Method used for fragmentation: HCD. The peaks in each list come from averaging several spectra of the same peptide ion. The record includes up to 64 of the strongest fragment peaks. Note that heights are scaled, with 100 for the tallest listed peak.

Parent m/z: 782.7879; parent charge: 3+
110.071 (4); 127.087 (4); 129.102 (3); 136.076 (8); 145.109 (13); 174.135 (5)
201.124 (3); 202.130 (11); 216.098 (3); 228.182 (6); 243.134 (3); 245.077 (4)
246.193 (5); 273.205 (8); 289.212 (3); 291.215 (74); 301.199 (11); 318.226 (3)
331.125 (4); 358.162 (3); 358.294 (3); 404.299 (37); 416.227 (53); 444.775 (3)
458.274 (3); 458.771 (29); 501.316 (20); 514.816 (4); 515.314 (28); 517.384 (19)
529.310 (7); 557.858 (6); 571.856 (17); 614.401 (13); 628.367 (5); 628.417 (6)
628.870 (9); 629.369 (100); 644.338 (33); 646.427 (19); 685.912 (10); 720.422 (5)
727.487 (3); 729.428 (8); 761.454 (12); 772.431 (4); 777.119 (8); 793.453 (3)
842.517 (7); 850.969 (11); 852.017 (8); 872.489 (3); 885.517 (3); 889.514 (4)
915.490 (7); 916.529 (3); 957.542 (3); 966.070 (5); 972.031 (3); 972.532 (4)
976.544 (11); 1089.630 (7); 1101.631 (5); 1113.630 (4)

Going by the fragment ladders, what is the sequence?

The precursor at m/z 782.7879, charge 3+, has a neutral mass of 2345.342 Da.

y ladder, read from the C-terminal end, beginning with water plus a proton (19.018):
y1 291.215: +272.197 = K(+144.10)
y2 404.299: +113.084 = L/I
y3 517.384: +113.085 = L/I
y4 646.427: +129.043 = E
y5 761.454: +115.027 = D
y6 889.514: +128.060 = Q
y7 976.544: +87.030 = S
y8 1089.630: +113.086 = L/I
The whole peptide (MH+) lies 1256.72 above the last y ion, matching a gap of unknown composition

b series read N-terminus first; origin at a proton (1.007):
b1 202.130: +201.123 = G with the terminal +144.10
b2 301.199: +99.069 = V
b3 416.227: +115.028 = D
b4 529.310: +113.083 = L/I
b5 644.338: +115.028 = D
b6 916.529: +272.191 = K(+144.10)

From b 916.529, y 1089.630 and the neutral mass: 341.20 = a gap of unknown composition

The steps fix [iTRAQ4plex]-GVDLDK[iTRAQ4plex]<341.20>LSQDELLK[iTRAQ4plex], where a mass stands for residues that they leave open. Each L may be isoleucine.

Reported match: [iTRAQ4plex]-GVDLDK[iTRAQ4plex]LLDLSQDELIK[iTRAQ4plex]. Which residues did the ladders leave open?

341.20 Da is LLD, whose residues add up to 341.195.
Total: 2345.342 Da calculated, 2345.342 Da from the precursor.

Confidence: 99%
Peak identities: cleaved tag (145.109); a1 (174.135); int(LS) (201.124); b1 (202.130); int(SQ) (216.098); int(EL) (243.134); int(DE) (245.077); a2 (273.205); y1 (291.215); b2 (301.199); int(SQD) (331.125); int(DEL) (358.162); y2 (404.299); b3 (416.227); b6²⁺ (458.771); a4 (501.316); b7²⁺ (515.314); y3 (517.384); b4 (529.310); b8²⁺ (571.856); int(LDK[iTRAQ4plex]L) (614.401); y4-H2O (628.417); b9²⁺ (629.369); b5 (644.338); y4 (646.427); b10²⁺ (685.912); b11-H2O²⁺ (720.422); b11²⁺ (729.428); y5 (761.454); parent-NH3³⁺ (777.119); b12²⁺ (793.453); b13²⁺ (850.969); y12²⁺ (852.017); y6-NH3 (872.489); y6 (889.514); b14²⁺ (915.490); b6 (916.529); y14²⁺ (966.070); b15²⁺ (972.031); b15²⁺ M+1 (972.532); y7 (976.544); y8 (1089.630)